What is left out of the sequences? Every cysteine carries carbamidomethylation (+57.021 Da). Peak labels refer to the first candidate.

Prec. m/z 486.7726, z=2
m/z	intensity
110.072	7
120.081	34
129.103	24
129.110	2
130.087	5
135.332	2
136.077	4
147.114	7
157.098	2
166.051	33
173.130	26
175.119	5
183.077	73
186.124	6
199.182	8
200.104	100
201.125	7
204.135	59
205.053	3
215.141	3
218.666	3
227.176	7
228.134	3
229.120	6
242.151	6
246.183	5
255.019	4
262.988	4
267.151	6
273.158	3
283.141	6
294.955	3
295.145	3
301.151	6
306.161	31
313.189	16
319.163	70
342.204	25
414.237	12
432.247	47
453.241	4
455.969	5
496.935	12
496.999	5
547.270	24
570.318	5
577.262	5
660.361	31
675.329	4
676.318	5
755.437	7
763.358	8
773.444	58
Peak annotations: 147.11 y1; 204.14 y2; 319.16 y3; 432.25 y4; 547.27 y5; 660.36 y6; 773.44 y7; 200.10 b2; 313.19 b3; 129.10 y1-H2O; 130.09 y1-NH3; 186.12 y2-H2O; 301.15 y3-H2O; 414.24 y4-H2O; 755.44 y7-H2O; 183.08 b2-NH3; 199.18 LL-CO internal; 201.13 LD-CO internal; 227.18 LL internal; 229.12 LD internal; 242.15 QL internal; 342.20 LLD internal
Candidate sequences: {"AQLLDIN[Deamidated]GK": "99%"}
Mods: deamidation on N7 | Error: +1.9 ppm | Organism: Homo sapiens | Precursor neutral mass: 971.531 Da | Stretches of unproven order: A1-Q2

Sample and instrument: The sample is from Homo sapiens. Proteins were subjected to digestion with trypsin. Fragmentation by HCD.